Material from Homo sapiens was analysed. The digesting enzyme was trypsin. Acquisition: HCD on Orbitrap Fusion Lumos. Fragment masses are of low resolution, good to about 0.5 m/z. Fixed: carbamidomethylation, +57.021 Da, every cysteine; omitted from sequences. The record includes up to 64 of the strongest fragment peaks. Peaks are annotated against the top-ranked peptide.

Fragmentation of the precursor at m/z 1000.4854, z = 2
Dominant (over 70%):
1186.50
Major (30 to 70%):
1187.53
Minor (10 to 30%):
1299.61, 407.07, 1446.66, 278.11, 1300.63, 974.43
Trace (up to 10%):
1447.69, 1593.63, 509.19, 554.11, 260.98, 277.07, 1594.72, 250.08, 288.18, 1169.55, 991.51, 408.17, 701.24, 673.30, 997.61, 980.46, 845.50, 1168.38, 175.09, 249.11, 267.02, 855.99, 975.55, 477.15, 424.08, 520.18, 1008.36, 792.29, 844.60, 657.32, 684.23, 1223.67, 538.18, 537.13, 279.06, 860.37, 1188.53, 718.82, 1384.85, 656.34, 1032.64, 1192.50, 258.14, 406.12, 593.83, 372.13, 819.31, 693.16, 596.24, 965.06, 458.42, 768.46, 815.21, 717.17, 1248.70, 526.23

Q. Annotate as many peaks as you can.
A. 175.09 [y1]; 288.18 [y2]; 860.37 [y7]; 974.43 [y8]; 1186.50 [y10]; 593.83 [y10 2+]; 1299.61 [y11]; 1446.66 [y12]; 278.11 [b2]; 407.07 [b3]; 554.11 [b4]; 701.24 [b5]; 1169.55 [y10-NH3]; 260.98 [b2-NH3]; 537.13 [b4-NH3]; 684.23 [b5-NH3]; 1008.36 [b8-H2O]; 250.08 [a2]; 526.23 [a4]; 673.30 [a5]; 991.51 [parent-H2O 2+]; 408.17 [b3 13C]; 975.55 [y8 13C]; 1187.53 [y10 13C]; 1300.63 [y11 13C]; 1447.69 [y12 13C]

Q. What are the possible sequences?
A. NYEFFLPDNMEALQIR
Est. probability: 99%

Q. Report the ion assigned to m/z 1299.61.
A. m/z 1299.61 is due to y11, that is, the last 11 residues (LPDNMEALQIR), charge 1+.

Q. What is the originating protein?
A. 6-phosphofructo-2-kinase/fructose-2,6-bisphosphatase 1 (PFKFB1, P16118), residues 90 to 105.

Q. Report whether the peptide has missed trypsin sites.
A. No missed cleavages.

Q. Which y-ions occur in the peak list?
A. y1, y2, y7, y8, y10, y11 and y12.